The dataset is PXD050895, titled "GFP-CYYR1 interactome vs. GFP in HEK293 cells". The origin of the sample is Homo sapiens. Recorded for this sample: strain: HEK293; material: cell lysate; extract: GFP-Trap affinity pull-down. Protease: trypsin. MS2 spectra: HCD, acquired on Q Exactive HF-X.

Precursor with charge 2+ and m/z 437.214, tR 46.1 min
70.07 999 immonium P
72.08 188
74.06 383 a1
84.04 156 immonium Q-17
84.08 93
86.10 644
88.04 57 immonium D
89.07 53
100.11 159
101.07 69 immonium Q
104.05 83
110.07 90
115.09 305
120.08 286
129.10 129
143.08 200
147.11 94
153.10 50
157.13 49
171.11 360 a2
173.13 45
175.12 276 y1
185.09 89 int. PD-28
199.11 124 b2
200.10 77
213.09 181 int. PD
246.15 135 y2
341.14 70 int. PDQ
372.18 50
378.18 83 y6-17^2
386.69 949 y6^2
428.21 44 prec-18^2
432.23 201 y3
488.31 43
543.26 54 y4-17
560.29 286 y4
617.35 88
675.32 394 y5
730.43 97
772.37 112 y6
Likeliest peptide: TPDQWAR (near certain, 99%)
Formula: C38H56N12O12 | Backbone bonds with an ion: 6 of 6 | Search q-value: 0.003 | Species: Homo sapiens | Residues the ladder does not order: none